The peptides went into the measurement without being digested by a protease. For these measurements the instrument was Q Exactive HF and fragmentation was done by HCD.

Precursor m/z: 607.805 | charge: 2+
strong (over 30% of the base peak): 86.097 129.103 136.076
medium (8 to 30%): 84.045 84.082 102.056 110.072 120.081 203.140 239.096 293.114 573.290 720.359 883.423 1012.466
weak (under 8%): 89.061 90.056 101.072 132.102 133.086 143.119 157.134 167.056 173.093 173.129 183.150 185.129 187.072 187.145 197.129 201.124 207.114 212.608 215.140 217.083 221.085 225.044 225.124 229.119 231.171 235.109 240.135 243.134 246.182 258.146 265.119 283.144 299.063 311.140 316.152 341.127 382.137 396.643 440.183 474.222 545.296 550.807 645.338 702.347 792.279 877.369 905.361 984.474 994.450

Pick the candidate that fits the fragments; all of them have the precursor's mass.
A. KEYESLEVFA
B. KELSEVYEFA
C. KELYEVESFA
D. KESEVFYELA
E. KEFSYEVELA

KESEVFYELA, listed as D. b and y ion matches: 2 for A, 2 for B, 2 for C, 8 for D and 5 for E.

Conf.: confident, 99%
Fragment matches: 86.097 = immonium L/I | 136.076 = immonium Y | 84.082 = immonium K-NH3 | 203.140 = y2 | 720.359 = b6 | 102.056 = immonium E | 1012.466 = b8 | 120.081 = immonium F | 84.045 = immonium E-H2O | 883.423 = b7 | 293.114 = int YE | 573.290 = b5 | 90.056 = y1 | 215.140 = int EL-CO | 440.183 = int FYE | 243.134 = int EL | 283.144 = int FY-CO | 994.450 = b8-H2O | 258.146 = b2 | 311.140 = int FY | 545.296 = a5 | 201.124 = int EV-CO | 225.124 = int EL-H2O | 240.135 = b2-H2O | 702.347 = b6-H2O | 984.474 = a8 | 265.119 = int YE-CO | 229.119 = int EV | 217.083 = int ES | 316.152 = int SEV | 185.129 = y2-H2O | 474.222 = b4